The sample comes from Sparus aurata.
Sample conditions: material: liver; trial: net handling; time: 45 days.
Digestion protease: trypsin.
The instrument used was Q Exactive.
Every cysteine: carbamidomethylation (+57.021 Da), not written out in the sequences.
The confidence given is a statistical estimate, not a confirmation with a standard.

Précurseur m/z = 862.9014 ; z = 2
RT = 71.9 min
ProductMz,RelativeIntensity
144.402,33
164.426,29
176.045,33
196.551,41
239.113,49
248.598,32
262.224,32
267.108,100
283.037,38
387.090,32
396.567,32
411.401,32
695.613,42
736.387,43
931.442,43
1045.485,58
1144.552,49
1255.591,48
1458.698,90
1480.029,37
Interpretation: HEWQVNGLDDIQDR
ID confidence: good
Modified residues: none | Calculated monoisotopic mass: 1723.7914 Da | Matched intensity: 49% | Protein: Cofilin 2 (muscle) (CFL2, A0A671YIH5) | Protein positions: 133-146 | Observed mass: 1723.788 Da
Fragment assignments:
m/z 267.108: b(2)
m/z 1458.698: y(12)
m/z 1045.485: y(9)
m/z 1144.552: y(10)
m/z 239.113: a(2)
m/z 1255.591: y(11)-NH3
m/z 931.442: y(8)